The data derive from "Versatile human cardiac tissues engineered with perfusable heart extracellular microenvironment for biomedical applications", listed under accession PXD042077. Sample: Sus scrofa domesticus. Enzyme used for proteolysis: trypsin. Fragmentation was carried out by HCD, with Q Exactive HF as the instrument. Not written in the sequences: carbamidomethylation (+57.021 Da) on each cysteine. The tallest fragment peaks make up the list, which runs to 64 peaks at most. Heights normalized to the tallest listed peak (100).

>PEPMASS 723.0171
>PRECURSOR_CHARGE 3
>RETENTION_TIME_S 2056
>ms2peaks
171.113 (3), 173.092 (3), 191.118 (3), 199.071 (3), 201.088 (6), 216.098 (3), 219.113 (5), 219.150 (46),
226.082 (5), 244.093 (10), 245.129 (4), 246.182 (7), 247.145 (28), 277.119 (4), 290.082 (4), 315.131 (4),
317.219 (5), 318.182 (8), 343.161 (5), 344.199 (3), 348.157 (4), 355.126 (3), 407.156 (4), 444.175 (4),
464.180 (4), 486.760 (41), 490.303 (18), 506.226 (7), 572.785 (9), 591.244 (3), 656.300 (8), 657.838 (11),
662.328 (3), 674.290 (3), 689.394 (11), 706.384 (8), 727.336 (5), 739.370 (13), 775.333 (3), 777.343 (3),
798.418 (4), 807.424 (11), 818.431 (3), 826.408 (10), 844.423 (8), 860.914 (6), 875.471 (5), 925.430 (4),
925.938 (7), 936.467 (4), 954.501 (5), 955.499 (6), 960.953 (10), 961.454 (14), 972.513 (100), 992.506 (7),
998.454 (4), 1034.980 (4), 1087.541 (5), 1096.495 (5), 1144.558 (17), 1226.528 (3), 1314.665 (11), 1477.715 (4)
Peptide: VFAENEYGIGDPGETRDAVK, 99%
Modified residues: none
Chemical formula: C94H143N25O34
Calculated mass: 2166.0229 Da
Error: +3.0 ppm
Share of listed intensity explained: 75%
Backbone bonds with an ion: 12 of 19
Observed mass: 2166.029 Da
Stretches of unproven order: V1-F2, N5-E6, G8-I9, P12-G13, T15-D17, V19-K20
Assignments: y2 = 246.182; y3 = 317.219; y6 = 689.394; y7 = 818.431; y9 = 972.513; y9^2 = 486.760; y10 = 1087.541; y11 = 1144.558; y11^2 = 572.785; y13 = 1314.665; y13^2 = 657.838; y14^2 = 739.370; y16^2 = 860.914; y17^2 = 925.430; y18^2 = 960.953; b2 = 247.145; b3 = 318.182; y9-H2O = 954.501; a2 = 219.150; int GI = 171.113; int AE-CO = 173.092; int FA-CO = 191.118; int AE = 201.088; int EN-CO = 216.098; int FA = 219.113; int EN-H2O = 226.082; int EN = 244.093; int AEN = 315.131; int GIGD = 343.161; int FAE = 348.157; int NEY = 407.156; int AENE = 444.175; int NEYG = 464.180; int PGETRD = 656.300; y17^2 iso1 = 925.938; y9-H2O iso1 = 955.499; y18^2 iso1 = 961.454